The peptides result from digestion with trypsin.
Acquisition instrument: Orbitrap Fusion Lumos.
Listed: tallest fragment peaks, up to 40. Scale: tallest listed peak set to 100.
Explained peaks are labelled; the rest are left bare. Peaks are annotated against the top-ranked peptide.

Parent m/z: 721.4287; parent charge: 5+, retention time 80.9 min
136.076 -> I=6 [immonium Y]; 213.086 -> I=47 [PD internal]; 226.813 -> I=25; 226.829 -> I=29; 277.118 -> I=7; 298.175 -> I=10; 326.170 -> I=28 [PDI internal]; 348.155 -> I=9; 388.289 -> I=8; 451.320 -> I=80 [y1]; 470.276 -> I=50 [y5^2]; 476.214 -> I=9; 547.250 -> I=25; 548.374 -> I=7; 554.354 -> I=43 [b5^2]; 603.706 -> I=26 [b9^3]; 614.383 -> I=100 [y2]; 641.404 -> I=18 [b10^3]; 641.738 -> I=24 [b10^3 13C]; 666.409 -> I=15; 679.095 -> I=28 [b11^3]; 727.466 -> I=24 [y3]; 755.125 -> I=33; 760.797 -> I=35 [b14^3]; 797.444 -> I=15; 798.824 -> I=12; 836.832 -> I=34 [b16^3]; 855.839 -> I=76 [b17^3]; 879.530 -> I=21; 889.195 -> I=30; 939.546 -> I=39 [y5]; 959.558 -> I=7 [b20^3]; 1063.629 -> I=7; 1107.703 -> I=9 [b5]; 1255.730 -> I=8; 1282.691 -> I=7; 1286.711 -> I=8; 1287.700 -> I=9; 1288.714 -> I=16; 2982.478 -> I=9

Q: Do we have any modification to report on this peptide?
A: Yes. Modification list: a TMTpro tag on the N-terminus, a TMTpro tag on K5, a TMTpro tag on K8 and a TMTpro tag on K23.

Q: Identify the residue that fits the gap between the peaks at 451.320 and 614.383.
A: Peak-to-peak difference 163.063; matches tyrosine (Y), residue mass 163.063.

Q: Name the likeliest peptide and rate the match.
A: (+304.21)-EAGLK(+304.21)PGK(+304.21)DILTGSIDGVPDIYK(+304.21) (prob. 99%)

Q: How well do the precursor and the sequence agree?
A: -0.2 ppm, based on a calculated m/z of 721.4288.